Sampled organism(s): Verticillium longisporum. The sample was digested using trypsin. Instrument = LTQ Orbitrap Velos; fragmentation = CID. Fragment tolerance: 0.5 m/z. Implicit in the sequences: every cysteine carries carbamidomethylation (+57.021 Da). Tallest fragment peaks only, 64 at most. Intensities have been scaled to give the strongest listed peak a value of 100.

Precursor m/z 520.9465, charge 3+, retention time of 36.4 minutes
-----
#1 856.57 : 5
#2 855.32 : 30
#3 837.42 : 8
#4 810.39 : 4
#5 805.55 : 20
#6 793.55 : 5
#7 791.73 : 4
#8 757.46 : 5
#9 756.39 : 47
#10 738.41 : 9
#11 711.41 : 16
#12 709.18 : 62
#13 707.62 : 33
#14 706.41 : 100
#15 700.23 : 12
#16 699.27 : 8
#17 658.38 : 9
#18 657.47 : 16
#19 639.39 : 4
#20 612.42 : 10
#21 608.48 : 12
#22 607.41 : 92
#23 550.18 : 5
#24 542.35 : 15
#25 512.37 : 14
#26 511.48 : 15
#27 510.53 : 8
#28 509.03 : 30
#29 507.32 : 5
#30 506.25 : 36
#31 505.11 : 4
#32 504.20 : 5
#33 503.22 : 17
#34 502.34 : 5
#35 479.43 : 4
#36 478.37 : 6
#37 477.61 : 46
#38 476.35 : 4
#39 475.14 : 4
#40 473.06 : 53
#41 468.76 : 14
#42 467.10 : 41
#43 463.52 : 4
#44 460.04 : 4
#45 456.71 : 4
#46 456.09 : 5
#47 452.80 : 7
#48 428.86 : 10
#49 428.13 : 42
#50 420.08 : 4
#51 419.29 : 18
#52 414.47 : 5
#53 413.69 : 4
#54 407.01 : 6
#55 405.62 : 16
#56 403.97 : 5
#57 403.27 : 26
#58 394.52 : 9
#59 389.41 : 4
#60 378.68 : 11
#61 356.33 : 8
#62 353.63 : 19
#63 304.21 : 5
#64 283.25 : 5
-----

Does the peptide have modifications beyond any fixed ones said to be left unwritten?
No, there is none to report.

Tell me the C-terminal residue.
Lysine (K)

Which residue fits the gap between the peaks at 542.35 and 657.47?
Delta = 115.12; match: aspartate (D) (residue mass 115.03).

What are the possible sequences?
GSPSNVDVVVTPYVK (high, 99%)

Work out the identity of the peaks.
304.21: y5++ | 378.68: b8++ | 403.27: y7++ | 419.29: b9-H2O++ | 428.13: b9++ | 452.80: y8++ | 468.76: b10-H2O++ | 477.61: b10++ | 506.25: y4 | 507.32: y4 isotope | 510.53: y9++ | 542.35: b6 | 607.41: y5 | 608.48: y5 isotope | 657.47: b7 | 706.41: y6 | 709.18: y13++ | 738.41: b8-H2O | 756.39: b8 | 757.46: b8 isotope | 805.55: y7 | 837.42: b9-H2O | 855.32: b9

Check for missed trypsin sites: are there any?
No missed sites.

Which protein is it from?
Uncharacterized protein (BN1708_001343, A0A0G4LRA3), residues 63 to 77.

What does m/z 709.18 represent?
m/z 709.18 = y13++; the last 13 residues (PSNVDVVVTPYVK), charge 2+.